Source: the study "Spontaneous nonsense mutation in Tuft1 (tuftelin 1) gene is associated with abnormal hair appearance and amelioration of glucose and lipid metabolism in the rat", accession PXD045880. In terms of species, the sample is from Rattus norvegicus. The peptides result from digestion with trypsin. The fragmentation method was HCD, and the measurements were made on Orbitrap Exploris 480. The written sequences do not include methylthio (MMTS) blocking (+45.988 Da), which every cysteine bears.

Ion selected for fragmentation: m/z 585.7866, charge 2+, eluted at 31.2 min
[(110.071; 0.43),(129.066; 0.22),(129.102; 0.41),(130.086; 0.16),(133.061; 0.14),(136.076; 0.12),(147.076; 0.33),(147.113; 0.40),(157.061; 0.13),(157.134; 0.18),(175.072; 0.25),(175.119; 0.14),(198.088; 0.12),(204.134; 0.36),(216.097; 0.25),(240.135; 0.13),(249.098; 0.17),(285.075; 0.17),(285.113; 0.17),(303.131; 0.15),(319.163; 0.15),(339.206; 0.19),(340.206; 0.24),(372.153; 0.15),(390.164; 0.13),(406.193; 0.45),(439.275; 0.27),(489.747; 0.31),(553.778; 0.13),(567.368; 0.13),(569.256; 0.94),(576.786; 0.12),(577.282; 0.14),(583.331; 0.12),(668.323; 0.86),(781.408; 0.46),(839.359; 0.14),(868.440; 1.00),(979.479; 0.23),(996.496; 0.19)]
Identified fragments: 129.102 y1-H2O | 130.086 y1-NH3 | 136.076 Y immonium | 147.076 a2 | 147.113 y1 | 157.061 b2-H2O | 175.072 b2 | 198.088 internal SQ-H2O | 204.134 y2 | 216.097 internal SQ | 303.131 b3 | 319.163 y3 | 372.153 b4-H2O | 390.164 b4 | 406.193 y4 | 489.747 y9-H2O++ | 569.256 y5 | 576.786 prec-H2O++ | 577.282 prec-H2O++ isotope | 668.323 y6 | 781.408 y7 | 868.440 y8 | 979.479 y9-NH3 | 996.496 y9
Leading candidate: SSQSLVYSDGK (0.99)
Elemental formula: C49H79N13O20 | Calculated mass: 1169.5564 Da | Error: +1.9 ppm | Neutral mass: 1169.559 Da